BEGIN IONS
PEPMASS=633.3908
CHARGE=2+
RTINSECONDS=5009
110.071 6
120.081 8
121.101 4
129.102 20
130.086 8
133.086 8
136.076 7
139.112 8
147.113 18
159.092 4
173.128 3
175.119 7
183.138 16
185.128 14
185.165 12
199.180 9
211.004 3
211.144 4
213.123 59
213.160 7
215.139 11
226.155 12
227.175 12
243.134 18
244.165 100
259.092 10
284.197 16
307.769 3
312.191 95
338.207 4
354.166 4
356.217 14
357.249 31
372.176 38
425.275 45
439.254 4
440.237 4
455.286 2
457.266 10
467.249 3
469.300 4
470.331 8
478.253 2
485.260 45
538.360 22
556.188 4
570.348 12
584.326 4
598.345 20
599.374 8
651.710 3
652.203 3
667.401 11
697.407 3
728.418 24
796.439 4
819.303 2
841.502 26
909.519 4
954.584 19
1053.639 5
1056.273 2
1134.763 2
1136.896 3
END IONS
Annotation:
y1 +K 147.11
y2 +P 244.17
y3 +L 357.25
y4 +L 470.33
y5 +E 599.37
y6 +E 728.42
y7 +L 841.50
y8 +L 954.58
b2 +[+42.0106]-GI 213.12
b3 +V 312.19
b4 +L 425.28
b5 +L 538.36
b6 +E 667.40
b7 +E 796.44
y1-H2O 129.10
y1-NH3 130.09
y2-H2O 226.16
a2 185.13
a3 284.20
int IV-CO 185.17
int LL-CO 199.18
int LP 211.14
int IV 213.16
int LE-CO 215.14
int LL 227.18
int LE 243.13
int EE 259.09
int LLE-H2O 338.21
int LEE-H2O 354.17
int LLE 356.22
int LEE 372.18
int VLLE 455.29
int LLEE 485.26
Likeliest peptide: [+42.0106]-GIVLLEELLPK
Estimated probability: 99%
Modifications: acetylation on the N-terminus
Molecular formula: C60H104N12O17
Monoisotopic mass: 1264.7642 Da
Precursor mass error: +2.2 ppm
Matched intensity: 81%
Bond coverage: 9 of 10
Species: Homo sapiens
Measured neutral mass: 1264.767 Da
Residues the ladder does not order: G1-I2

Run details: Derived from Homo sapiens. Recorded for this sample: clinical group: histologically normal; time: adult; material: kidney; extract: SDS-PAGE gel protein fractionation; method: gel fractionation, LTQ Orbitrap Elite; fraction: 29. The peptides result from digestion with trypsin. Precursor fragmentation: HCD.